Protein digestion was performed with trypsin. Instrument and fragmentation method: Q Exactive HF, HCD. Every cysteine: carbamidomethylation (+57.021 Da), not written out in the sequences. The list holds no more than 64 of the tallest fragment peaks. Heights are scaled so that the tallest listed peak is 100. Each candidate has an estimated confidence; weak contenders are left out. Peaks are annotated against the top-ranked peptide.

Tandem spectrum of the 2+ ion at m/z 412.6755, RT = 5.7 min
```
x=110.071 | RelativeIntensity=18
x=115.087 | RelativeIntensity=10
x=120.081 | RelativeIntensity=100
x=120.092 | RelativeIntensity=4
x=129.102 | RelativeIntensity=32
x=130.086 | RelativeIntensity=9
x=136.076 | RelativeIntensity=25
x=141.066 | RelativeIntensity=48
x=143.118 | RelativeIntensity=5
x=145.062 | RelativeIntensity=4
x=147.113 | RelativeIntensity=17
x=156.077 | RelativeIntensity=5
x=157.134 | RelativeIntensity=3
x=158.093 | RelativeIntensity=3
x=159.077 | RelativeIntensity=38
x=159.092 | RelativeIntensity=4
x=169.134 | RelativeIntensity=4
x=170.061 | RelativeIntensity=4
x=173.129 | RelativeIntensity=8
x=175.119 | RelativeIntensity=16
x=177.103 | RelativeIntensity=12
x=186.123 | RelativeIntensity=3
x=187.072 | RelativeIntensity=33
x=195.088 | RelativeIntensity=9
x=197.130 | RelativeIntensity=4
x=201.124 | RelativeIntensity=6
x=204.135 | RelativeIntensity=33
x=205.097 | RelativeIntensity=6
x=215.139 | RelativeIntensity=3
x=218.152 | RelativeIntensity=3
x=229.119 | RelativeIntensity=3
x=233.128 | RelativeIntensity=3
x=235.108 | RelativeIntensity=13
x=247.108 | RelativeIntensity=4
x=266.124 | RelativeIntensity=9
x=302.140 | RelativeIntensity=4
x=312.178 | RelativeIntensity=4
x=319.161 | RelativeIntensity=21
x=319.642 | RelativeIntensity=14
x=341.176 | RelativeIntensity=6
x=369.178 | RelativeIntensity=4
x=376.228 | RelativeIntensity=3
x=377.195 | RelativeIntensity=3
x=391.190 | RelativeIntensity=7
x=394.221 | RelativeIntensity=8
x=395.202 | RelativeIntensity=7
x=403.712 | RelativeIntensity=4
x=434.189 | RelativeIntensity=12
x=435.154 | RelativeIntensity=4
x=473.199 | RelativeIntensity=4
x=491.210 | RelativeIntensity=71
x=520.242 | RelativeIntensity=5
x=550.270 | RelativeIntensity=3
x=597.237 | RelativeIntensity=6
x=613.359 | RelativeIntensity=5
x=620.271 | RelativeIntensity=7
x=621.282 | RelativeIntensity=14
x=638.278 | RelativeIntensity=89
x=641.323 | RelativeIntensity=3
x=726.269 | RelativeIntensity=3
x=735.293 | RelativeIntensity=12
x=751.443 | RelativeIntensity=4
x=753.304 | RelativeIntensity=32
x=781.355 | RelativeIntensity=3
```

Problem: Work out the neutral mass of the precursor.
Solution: 823.336 Da, obtained as 2 × (m/z − 1.00728).

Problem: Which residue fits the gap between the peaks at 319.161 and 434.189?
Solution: The separation is 115.028, consistent with aspartate (D) at residue mass 115.027.

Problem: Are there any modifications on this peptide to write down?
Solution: Modifications to report: none.

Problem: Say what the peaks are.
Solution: y1 +K = 147.113; y2 +G = 204.135; y3 +D = 319.161; y4 +D = 434.189; y5 +G = 491.210; y6 +F = 638.278; y6++ = 319.642; y7 +D = 753.304; b2 +AD = 187.072; y1-H2O = 129.102; y1-NH3 = 130.086; y2-H2O = 186.123; y5-H2O = 473.199; y6-H2O = 620.271; y7-H2O = 735.293; a2 = 159.077; int. FG-CO = 177.103; int. FG = 205.097; int. DFGD = 435.154; immonium F = 120.081

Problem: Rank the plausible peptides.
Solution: ADFGDDGK - 0.99

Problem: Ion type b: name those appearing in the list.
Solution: b2.